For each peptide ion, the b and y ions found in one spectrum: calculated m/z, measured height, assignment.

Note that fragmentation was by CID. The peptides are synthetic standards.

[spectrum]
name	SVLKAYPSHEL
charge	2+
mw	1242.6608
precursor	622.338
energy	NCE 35
│ Product m/z │ int │ label │
│ 187.108 │ 3 │ b2 │
│ 261.145 │ 2 │ y2 │
│ 300.192 │ 5 │ b3 │
│ 398.203 │ 10 │ y3 │
│ 423.740 │ 1 │ b8^2+ │
│ 428.287 │ 6 │ b4 │
│ 472.745 │ 15 │ y8^2+ │
│ 485.235 │ 7 │ y4 │
│ 492.269 │ 36 │ b9^2+ │
│ 499.324 │ 19 │ b5 │
│ 529.287 │ 26 │ y9^2+ │
│ 556.790 │ 100 │ b10^2+ │
│ 578.822 │ 3 │ y10^2+ │
│ 582.288 │ 73 │ y5 │
│ 662.387 │ 43 │ b6 │
│ 745.352 │ 37 │ y6 │
│ 759.440 │ 5 │ b7 │
│ 816.389 │ 44 │ y7 │
│ 846.472 │ 15 │ b8 │
│ 944.484 │ 17 │ y8 │
│ 983.531 │ 19 │ b9 │
│ 1057.568 │ 11 │ y9 │

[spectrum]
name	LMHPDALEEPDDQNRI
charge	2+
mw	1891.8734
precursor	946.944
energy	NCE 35
│ Product m/z │ int │ label │
│ 382.191 │ 25 │ b3 │
│ 530.305 │ 25 │ y4 │
│ 594.270 │ 11 │ b5 │
│ 624.782 │ 1 │ b11^2+ │
│ 645.331 │ 23 │ y5 │
│ 665.308 │ 7 │ b6 │
│ 746.325 │ 2 │ b13^2+ │
│ 756.352 │ 25 │ y13^2+ │
│ 760.358 │ 4 │ y6 │
│ 778.392 │ 14 │ b7 │
│ 824.882 │ 72 │ y14^2+ │
│ 857.411 │ 49 │ y7 │
│ 881.397 │ 9 │ b15^2+ │
│ 890.402 │ 14 │ y15^2+ │
│ 907.434 │ 24 │ b8 │
│ 986.454 │ 26 │ y8 │
│ 1036.477 │ 32 │ b9 │
│ 1115.496 │ 21 │ y9 │
│ 1228.580 │ 12 │ y10 │
│ 1248.557 │ 19 │ b11 │
│ 1299.618 │ 26 │ y11 │
│ 1363.583 │ 14 │ b12 │
│ 1414.645 │ 11 │ y12 │
│ 1491.642 │ 2 │ b13 │
│ 1511.697 │ 100 │ y13 │

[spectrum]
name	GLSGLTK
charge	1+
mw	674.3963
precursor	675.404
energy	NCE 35
│ Product m/z │ int │ label │
│ 248.160 │ 48 │ y2 │
│ 258.145 │ 11 │ b3 │
│ 315.166 │ 23 │ b4 │
│ 361.245 │ 15 │ y3 │
│ 418.266 │ 41 │ y4 │
│ 428.250 │ 46 │ b5 │
│ 505.298 │ 100 │ y5 │
│ 529.298 │ 62 │ b6 │
│ 618.382 │ 4 │ y6 │